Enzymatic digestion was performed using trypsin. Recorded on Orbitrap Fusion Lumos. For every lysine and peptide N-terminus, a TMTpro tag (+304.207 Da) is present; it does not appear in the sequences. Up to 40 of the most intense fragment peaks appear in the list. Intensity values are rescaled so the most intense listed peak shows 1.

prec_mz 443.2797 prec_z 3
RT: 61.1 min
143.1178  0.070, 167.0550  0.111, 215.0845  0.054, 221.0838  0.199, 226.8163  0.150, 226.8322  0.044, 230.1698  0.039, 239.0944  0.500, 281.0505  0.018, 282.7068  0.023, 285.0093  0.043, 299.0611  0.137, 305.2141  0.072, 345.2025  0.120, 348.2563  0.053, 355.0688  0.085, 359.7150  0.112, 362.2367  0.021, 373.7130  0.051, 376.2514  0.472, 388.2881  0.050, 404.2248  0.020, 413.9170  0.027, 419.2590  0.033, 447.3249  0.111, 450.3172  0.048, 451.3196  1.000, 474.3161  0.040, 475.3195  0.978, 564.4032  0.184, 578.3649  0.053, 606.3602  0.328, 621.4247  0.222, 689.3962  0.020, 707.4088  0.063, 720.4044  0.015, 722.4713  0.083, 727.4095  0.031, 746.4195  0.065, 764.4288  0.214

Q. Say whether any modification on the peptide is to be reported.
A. Negative.

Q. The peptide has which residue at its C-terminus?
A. Lysine, written K.

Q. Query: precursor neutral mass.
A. 1326.817 Da = 3 × (m/z − 1.00728).

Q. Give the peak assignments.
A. 451.32 -> y(1)+ | 564.40 -> y(2)+ | 282.71 -> y(2)++ | 621.42 -> y(3)+ | 722.47 -> y(4)+ | 376.25 -> b(1)+ | 475.32 -> b(2)+ | 606.36 -> b(3)+ | 707.41 -> b(4)+ | 764.43 -> b(5)+ | 689.40 -> b(4)-H2O+ | 746.42 -> b(5)-H2O+ | 348.26 -> a(1)+ | 447.32 -> a(2)+ | 578.36 -> a(3)+ | 305.21 -> tag ion

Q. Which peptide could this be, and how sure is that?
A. AVMTGLK
Confidence: 0.99

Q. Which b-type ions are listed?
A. b1, b2, b3, b4 and b5.

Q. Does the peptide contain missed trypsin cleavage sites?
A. Missed sites: 0.

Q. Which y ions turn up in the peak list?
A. y1, y2, y3 and y4.

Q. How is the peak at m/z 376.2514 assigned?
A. The signal at m/z 376.2514 is annotated b(1)+: the first residue (A), charge 1+.